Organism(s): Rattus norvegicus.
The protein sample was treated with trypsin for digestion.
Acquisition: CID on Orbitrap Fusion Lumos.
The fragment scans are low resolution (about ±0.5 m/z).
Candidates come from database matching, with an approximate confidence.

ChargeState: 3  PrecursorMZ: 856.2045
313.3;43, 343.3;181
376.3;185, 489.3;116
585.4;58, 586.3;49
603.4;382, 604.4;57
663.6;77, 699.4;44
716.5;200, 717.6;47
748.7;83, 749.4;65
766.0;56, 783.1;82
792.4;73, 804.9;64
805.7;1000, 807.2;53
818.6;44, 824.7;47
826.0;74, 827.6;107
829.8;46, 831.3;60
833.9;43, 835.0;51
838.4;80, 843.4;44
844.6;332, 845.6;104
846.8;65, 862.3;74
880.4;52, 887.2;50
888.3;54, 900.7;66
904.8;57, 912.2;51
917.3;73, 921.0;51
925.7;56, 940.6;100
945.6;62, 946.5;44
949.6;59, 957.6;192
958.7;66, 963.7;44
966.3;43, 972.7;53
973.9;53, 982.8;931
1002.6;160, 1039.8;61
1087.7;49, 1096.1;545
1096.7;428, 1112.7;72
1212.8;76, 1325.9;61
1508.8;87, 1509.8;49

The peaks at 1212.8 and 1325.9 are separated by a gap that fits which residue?
gap=113.1; residue=leucine or isoleucine (L/I); residue mass=113.1

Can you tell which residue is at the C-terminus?
Lysine, symbol K.

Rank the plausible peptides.
(+229.16)-LPPGPTPLPIIGNLLQLNLK(+229.16) (99%)

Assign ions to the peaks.
343.3 is b1+, 376.3 is y1+, 489.3 is y2+, 585.4 is y3-H2O+, 603.4 is y3+, 604.4 is y3+ 13C, 716.5 is y4+, 717.6 is y4+ 13C, 748.7 is b13++, 783.1 is y12++, 792.4 is b6+, 805.7 is b14++, 827.6 is y5-NH3+, 844.6 is y5+, 845.6 is y5+ 13C, 862.3 is b15++, 888.3 is y14++, 940.6 is y6-NH3+, 957.6 is y6+, 958.7 is y6+ 13C, 982.8 is b17++, 1002.6 is b8+, 1039.8 is b18++, 1096.1 is b19++, 1112.7 is y19++, 1212.8 is b10+, 1325.9 is b11+

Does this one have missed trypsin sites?
No missed cleavages.

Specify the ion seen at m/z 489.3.
The ion y2+ accounts for m/z 489.3: the last 2 residues (LK), charge 1+.

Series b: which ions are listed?
b1, b6, b8, b10, b11, b13, b14, b15, b17, b18 and b19.

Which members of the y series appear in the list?
y1, y2, y3, y4, y5, y6, y12, y14 and y19.